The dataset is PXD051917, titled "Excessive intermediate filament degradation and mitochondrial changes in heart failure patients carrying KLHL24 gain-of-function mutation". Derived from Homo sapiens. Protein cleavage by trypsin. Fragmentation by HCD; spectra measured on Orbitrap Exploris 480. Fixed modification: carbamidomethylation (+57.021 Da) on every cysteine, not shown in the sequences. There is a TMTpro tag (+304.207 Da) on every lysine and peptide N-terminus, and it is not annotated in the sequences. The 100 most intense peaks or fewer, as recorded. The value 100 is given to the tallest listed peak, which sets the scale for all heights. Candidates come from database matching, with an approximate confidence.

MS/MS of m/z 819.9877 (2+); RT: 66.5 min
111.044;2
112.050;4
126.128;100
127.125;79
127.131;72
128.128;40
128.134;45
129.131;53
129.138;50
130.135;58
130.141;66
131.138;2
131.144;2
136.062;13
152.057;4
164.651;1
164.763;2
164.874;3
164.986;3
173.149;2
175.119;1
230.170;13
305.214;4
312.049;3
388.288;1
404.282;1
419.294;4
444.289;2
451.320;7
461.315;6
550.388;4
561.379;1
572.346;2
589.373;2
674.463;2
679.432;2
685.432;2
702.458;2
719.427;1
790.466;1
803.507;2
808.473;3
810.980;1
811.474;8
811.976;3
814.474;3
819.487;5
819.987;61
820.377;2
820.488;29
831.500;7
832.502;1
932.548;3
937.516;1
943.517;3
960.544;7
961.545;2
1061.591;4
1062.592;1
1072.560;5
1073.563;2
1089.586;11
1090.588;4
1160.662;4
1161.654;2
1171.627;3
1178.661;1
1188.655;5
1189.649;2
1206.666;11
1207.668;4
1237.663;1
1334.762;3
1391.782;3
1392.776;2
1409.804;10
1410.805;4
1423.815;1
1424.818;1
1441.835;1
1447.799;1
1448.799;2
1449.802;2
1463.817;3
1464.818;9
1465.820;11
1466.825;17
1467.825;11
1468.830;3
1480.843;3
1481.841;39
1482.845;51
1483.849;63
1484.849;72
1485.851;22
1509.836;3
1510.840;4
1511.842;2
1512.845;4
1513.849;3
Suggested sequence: RQLEEEVK
How sure: high
Mods: only the fixed ones | Intensity explained: 64% | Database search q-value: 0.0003 | Order not fixed by the main ion series: none
Explained peaks: 126.128 -> reporter | 127.125 -> reporter | 127.131 -> reporter | 130.141 -> reporter | 819.987 -> p 2+ | 130.135 -> reporter | 129.131 -> reporter | 129.138 -> reporter | 128.134 -> reporter | 128.128 -> reporter | 820.488 -> p 2+ isotope | 1089.586 -> b6 | 811.474 -> p-NH3 2+ | 451.320 -> y1 | 831.500 -> b4 | 960.544 -> b5 | 461.315 -> b1 | 1072.560 -> b6-NH3 | 1188.655 -> b7 | 1061.591 -> a6 | 305.214 -> intact tag | 1160.662 -> a7 | 1090.588 -> b6 isotope | 550.388 -> y2 | 814.474 -> b4-NH3 | 808.473 -> y4 | 811.976 -> p-NH3 2+ isotope | 932.548 -> a5 | 1171.627 -> b7-NH3 | 943.517 -> b5-NH3 | 685.432 -> b3-NH3 | 1189.649 -> b7 isotope | 572.346 -> b2-NH3 | 803.507 -> a4 | 589.373 -> b2 | 679.432 -> y3 | 131.138 -> reporter | 674.463 -> a3 | 702.458 -> b3 | 1073.563 -> b6-NH3 isotope | 961.545 -> b5 isotope | 131.144 -> reporter | 1178.661 -> y7 | 1062.592 -> a6 isotope | 832.502 -> b4 isotope | 810.980 -> p-H2O 2+ | 937.516 -> y5 | 561.379 -> a2 | 790.466 -> y4-H2O